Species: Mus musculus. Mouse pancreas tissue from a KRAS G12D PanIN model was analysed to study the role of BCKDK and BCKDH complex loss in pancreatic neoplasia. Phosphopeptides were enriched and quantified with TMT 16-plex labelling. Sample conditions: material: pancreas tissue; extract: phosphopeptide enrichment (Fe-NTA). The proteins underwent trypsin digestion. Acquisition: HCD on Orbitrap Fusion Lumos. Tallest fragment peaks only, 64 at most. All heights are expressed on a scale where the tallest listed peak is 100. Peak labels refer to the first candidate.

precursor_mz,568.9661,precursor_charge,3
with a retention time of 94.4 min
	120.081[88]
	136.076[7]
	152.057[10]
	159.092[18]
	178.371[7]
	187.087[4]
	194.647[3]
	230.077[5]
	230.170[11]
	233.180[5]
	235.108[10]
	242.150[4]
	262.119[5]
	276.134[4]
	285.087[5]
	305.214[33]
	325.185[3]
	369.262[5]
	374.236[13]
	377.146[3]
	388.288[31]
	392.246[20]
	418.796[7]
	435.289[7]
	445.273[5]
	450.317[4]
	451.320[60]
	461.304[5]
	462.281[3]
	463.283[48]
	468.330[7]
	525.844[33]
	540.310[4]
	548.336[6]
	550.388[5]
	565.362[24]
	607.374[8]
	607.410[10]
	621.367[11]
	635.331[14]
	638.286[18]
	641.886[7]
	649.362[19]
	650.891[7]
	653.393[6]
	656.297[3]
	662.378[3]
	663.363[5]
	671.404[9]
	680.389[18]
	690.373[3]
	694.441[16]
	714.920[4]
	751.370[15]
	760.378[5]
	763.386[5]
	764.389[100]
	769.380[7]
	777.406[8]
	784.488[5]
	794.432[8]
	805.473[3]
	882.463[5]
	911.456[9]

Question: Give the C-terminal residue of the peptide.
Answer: Lysine (K).

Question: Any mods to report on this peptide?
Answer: Yes, modified as follows: a TMTpro tag on the N-terminus and a TMTpro tag on K9.

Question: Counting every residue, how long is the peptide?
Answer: Length: 9 residues.

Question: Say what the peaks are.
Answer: immonium F = 120.081, immonium W = 159.092, internal ND = 230.077, internal FN = 262.119, whole tag = 305.214, internal DFN = 377.146, b1 = 392.246, a2 = 435.289, b2-H2O = 445.273, y1 = 451.320, b2 = 463.283, y2-NH3 = 548.336, y2 = 565.362, a3 = 621.367, b3 = 649.362, y3-H2O = 662.378, y3-NH3 = 663.363, y3 = 680.389, b4 = 764.389, y4-NH3 = 777.406, y4 = 794.432, b5 = 911.456

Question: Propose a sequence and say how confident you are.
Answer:
#1 (+304.21)-SAWDFNDNK(+304.21) (almost certain, 99%)

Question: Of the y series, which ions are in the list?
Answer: y1, y2, y3 and y4.